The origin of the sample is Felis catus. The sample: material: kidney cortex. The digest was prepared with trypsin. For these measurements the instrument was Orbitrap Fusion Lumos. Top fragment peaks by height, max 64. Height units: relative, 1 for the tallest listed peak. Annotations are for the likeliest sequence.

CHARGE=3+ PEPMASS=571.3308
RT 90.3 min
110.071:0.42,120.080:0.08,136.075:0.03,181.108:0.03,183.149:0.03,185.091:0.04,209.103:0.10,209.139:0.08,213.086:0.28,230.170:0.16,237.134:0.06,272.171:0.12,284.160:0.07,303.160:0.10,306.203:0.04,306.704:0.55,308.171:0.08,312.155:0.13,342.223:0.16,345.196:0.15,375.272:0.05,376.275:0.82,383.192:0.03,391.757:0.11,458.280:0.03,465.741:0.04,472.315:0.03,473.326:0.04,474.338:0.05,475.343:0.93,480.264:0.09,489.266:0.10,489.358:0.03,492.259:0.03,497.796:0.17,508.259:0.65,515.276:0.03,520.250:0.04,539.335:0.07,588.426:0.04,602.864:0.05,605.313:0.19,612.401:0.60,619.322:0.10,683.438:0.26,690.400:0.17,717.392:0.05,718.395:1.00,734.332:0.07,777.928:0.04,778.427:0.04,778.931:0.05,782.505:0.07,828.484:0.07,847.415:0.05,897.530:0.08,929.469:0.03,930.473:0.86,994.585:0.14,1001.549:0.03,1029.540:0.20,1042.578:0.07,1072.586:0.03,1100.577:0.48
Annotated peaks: b4+ 718.395, y2+ 475.343, b6+ 930.473, y1+ 376.275, b2+ 508.259, y3+ 612.401, y3++ 306.704, b8+ 1100.577, immonium H 110.071, int. PD 213.086, y4+ 683.438, b7+ 1029.540, b3+ 605.313, y7++ 497.796, a4+ 690.400, y4++ 342.223, intact tag 230.170, b1+ 345.196, y7+ 994.585, int. PDV 312.155, y5++ 391.757, int. AH 209.103, b9++ 619.322, a2+ 480.264, int. VAH 308.171, y6+ 897.530, int. HV-CO 209.139, y5+ 782.505, int. HV 237.134, y9++ 602.864, int. PDVAH 520.250, int. PD-CO 185.091, a8+ 1072.586, immonium Y 136.075, int. PDVA 383.192, int. AH-CO 181.108, a7+ 1001.549
Sequence: (+229.16)-DYPLPDVAHVK(+229.16), probability 0.99
Modified residues: a TMT 6/10/11-plex tag on the N-terminus and a TMT 6/10/11-plex tag on K11
Molecular formula: C74[13C]8H128N16[15N]2O21
Error: -0.3 ppm
Intensity explained: 87%
Bond coverage: 10 of 10
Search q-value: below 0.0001